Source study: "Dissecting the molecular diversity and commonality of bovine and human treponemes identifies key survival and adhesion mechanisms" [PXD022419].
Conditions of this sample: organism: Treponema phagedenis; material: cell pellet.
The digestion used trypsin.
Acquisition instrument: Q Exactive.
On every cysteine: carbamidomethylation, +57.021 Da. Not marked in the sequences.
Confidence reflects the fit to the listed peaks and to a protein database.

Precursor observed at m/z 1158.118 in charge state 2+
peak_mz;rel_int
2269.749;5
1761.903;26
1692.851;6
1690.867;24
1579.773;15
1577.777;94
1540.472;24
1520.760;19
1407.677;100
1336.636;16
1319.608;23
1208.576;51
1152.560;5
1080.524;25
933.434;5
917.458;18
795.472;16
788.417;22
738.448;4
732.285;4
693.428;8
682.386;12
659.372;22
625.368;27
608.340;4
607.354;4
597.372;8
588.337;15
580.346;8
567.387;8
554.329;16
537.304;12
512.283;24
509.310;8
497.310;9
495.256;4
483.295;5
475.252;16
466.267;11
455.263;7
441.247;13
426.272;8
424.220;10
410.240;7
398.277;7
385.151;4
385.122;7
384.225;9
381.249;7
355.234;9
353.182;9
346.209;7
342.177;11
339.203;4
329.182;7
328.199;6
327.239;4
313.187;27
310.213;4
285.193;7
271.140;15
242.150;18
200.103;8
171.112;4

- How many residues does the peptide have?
  It contains 23 residues.

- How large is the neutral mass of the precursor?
  The neutral mass is 2314.221 Da, from (m/z − 1.00728) × 2.

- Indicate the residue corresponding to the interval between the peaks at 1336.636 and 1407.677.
  A difference of 71.041 is observed; it matches alanine (A), residue mass 71.037.

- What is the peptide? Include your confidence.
  * IGIAAQALGIAQGAYEEALEQAK (98%)

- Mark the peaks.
  1407.68 = y13; 1577.78 = y15; 1208.58 = y11; 625.37 = b7; 313.19 = internal QAL; 1761.90 = y17; 1080.52 = y9; 1690.87 = y16; 1319.61 = y12-NH3; 659.37 = y6; 788.42 = y7; 1520.76 = y14; 917.46 = y8; 242.15 = internal GIA; 1336.64 = y12; 554.33 = b6; 795.47 = b9; 475.25 = y4; 588.34 = y5; 271.14 = internal AAQ; 537.30 = b6-NH3; 342.18 = internal AAQA; 355.23 = b4; 384.23 = internal IAAQ; 426.27 = b5; 597.37 = a7; 200.10 = internal AQ; 329.18 = y3-NH3; 346.21 = y3; 398.28 = a5; 328.20 = y3-H2O; 607.35 = b7-H2O; 608.34 = b7-NH3; 171.11 = b2; 327.24 = a4; 738.45 = b8